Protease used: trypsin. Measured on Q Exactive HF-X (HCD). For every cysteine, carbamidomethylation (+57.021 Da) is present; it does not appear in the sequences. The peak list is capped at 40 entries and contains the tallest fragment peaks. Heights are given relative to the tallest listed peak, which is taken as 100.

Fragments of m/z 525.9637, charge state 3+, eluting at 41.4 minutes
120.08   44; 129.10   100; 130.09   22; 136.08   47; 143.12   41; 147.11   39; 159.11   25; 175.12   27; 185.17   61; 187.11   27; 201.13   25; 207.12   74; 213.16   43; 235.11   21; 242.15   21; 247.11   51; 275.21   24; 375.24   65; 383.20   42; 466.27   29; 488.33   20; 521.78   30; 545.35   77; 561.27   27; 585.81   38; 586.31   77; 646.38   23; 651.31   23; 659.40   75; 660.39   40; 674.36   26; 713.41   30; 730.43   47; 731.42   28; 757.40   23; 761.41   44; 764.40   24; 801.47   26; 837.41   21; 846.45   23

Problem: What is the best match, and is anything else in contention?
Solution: KYPN[Deamidated]GITAANGLTVR
Certainty: probable
Other candidates: none in contention

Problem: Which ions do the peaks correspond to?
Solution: {"imm Y": 136.08, "y1": 175.12, "y3": 375.24, "int PN[Deamidated]GI": 383.20, "y4": 488.33, "y5": 545.35, "b5": 561.27, "y12-NH3^2": 585.81, "y6": 659.40, "b6": 674.36, "y7-NH3": 713.41, "y7": 730.43, "b7-H2O": 757.40, "y8": 801.47, "b8": 846.45}